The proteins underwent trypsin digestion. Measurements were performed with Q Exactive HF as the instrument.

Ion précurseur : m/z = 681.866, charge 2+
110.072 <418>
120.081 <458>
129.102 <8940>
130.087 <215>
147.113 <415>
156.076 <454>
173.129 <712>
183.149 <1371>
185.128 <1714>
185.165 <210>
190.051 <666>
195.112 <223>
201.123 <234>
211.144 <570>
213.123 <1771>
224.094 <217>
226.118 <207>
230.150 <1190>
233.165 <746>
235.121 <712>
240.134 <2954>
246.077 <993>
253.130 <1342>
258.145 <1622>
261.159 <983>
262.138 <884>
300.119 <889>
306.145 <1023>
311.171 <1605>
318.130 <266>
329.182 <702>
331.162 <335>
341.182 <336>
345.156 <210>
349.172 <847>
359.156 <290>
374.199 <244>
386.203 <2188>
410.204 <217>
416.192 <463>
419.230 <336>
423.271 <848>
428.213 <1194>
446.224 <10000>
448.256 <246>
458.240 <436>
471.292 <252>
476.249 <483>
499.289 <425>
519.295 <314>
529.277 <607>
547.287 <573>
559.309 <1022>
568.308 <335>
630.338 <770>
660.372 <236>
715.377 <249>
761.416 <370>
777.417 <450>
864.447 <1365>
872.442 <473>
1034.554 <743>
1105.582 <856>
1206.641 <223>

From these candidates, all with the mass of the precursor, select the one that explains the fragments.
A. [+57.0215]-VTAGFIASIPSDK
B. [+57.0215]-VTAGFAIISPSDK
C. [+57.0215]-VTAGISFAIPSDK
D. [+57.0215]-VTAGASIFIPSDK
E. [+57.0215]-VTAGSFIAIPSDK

C
Matched b and y ions by option: 11 for A, 10 for B, 14 for C, 11 for D and 12 for E.

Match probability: 90%
Explained peaks: y(1) 147.113; y(2) 262.138; y(3) 349.172; y(4) 446.224; y(5) 559.309; y(7) 777.417; y(8) 864.447; y(10) 1034.554; y(11) 1105.582; y(12) 1206.641; b(2) 258.145; b(3) 329.182; b(4) 386.203; b(5) 499.289; y(1)-NH3 130.087; y(3)-H2O 331.162; y(4)-H2O 428.213; b(2)-H2O 240.134; b(3)-H2O 311.171; b(6)-H2O 568.308; b(7)-H2O 715.377; a(1) 129.102; a(2) 230.150; a(5) 471.292; IS-CO internal 173.129; IP-CO internal 183.149; AI internal 185.128; IS internal 201.123; IP internal 211.144; PSD internal 300.119; SFA internal 306.145; ISFA internal 419.230; imm. F 120.081